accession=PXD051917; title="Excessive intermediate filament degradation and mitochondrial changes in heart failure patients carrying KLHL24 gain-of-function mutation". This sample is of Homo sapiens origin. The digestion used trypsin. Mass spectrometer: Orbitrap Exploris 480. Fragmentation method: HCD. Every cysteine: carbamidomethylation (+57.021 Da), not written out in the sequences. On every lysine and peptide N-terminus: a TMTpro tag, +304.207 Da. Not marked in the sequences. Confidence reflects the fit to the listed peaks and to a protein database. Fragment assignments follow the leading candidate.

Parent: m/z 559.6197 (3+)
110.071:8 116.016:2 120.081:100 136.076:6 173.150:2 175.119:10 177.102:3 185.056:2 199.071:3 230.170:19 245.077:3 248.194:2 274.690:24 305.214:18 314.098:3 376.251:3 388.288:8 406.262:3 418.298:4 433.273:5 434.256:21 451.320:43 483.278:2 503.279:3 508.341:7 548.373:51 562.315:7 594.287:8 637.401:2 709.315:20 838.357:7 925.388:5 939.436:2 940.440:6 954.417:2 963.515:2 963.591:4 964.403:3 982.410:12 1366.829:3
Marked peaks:
| m/z | ion |
|---|---|
| 451.32 | y1 +K |
| 548.37 | y2 +P |
| 274.69 | y2^2 |
| 434.26 | b1 +E |
| 594.29 | b2 +C |
| 709.32 | b3 +D |
| 838.36 | b4 +E |
| 925.39 | b5 +S |
| 982.41 | b6 +G |
| 964.40 | b6-H2O |
| 406.26 | a1 |
| 954.42 | a6 |
| 245.08 | internal DE |
| 120.08 | immonium F |
| 305.21 | cleaved tag |
Best hit: ECDESGFPK
Conf.: high
Also possible: none
Molecular formula: C60[13C]14H115N13[15N]4O24S
Calculated mass: 1675.8373 Da
Intensity explained: 73%
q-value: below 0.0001
Species: Homo sapiens
Measured neutral mass: 1675.837 Da